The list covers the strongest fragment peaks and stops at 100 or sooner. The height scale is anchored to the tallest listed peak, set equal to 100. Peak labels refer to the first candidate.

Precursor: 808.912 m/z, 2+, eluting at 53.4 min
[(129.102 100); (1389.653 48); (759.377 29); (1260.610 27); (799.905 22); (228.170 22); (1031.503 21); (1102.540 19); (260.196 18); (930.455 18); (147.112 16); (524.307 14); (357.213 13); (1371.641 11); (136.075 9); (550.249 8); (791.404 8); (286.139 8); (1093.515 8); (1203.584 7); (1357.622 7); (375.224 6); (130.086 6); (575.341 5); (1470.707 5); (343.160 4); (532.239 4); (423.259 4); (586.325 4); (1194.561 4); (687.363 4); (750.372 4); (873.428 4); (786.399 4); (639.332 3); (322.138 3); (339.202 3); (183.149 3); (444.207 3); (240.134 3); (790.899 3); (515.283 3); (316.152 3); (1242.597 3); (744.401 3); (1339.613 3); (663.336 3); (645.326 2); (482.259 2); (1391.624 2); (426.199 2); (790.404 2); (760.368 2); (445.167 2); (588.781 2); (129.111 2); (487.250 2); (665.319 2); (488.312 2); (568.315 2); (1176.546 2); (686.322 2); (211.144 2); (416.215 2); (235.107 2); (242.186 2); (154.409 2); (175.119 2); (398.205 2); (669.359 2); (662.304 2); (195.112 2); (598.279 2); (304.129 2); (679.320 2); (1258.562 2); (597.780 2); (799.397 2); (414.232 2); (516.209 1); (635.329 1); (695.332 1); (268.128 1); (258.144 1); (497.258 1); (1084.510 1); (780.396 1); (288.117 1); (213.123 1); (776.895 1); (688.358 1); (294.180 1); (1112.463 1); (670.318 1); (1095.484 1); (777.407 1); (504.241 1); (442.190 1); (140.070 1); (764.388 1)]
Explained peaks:
129.102,y1-H2O
130.086,y1-NH3
136.075,imm(Y)
147.112,y1
211.144,b2-NH3
228.170,b2
235.107,int SF
240.134,int KE-H2O
242.186,y2-H2O
258.144,int KE
260.196,y2
288.117,int EGT
339.202,b3-H2O
357.213,b3
414.232,b4
416.215,b9++
423.259,y3
515.283,b5
524.307,y4
568.315,b6-H2O
586.325,b6
588.781,b12-H2O++
597.780,b12++
598.279,b12++ M+1
639.332,y5
669.359,b7-H2O
670.318,b13-H2O++
679.320,b13++
686.322,y13-H2O++
687.363,b7
695.332,y13++
750.372,y14-H2O++
759.377,y14++
786.399,y6
799.905,precursor-H2O++
873.428,y7
930.455,y8
1031.503,y9
1093.515,b11
1102.540,y10
1176.546,b12-H2O
1194.561,b12
1203.584,y11
1242.597,y12-H2O
1260.610,y12
1339.613,b13-H2O
1357.622,b13
1371.641,y13-H2O
1389.653,y13
1470.707,b14
Candidate sequences:
1. VKEGTATGSFDTYLK | confident
PTMs: none; Formula: C72H113N17O25; Explained intensity: 80%; Observed mass: 1615.809 Da

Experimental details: Proteolysis: trypsin. Tandem mass spectra were obtained on Orbitrap Exploris 480 by means of HCD fragmentation.